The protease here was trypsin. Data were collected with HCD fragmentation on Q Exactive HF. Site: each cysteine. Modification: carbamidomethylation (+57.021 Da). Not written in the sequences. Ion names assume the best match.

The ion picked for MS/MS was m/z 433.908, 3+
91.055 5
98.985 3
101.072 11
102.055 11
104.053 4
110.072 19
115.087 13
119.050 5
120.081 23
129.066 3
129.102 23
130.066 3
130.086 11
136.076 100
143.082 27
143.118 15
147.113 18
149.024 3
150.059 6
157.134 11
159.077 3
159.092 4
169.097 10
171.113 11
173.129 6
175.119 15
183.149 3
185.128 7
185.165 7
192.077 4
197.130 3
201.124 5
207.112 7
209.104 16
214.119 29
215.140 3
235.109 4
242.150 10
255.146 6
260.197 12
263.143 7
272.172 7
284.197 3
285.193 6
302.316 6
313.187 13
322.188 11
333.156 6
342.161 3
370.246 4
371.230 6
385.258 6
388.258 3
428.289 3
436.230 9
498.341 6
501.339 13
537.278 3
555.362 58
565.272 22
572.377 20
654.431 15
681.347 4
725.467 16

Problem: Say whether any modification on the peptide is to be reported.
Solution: The answer is no.

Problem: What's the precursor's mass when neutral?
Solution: 1298.702 Da = 3 × (m/z − 1.00728).

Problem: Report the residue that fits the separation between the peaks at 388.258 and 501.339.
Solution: Observed 113.081, residue mass 113.084, matched to leucine or isoleucine (L/I).

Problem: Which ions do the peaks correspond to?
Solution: y1 +K at 147.11; y2 +I at 260.20; y3 +Q at 388.26; y4 +L at 501.34; y5 +A at 572.38; b2 +AH at 209.10; b3 +L at 322.19; b4 +N at 436.23; b5 +E at 565.27; y1-H2O at 129.10; y1-NH3 at 130.09; y3-H2O at 370.25; y3-NH3 at 371.23; a5 at 537.28; int. ALQ at 313.19; immonium Q at 101.07; immonium E at 102.06; immonium H at 110.07; immonium Y at 136.08

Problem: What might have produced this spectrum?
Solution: AHLNEYALQIK, near certain

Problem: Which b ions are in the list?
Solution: b2, b3, b4 and b5.

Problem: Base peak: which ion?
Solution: m/z 136.076 = immonium Y; the immonium ion of tyrosine.

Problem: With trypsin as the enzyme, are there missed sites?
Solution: The peptide contains none.

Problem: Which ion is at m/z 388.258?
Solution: The ion at m/z 388.258 is y3, corresponding to the last 3 residues (QIK), charge 1+.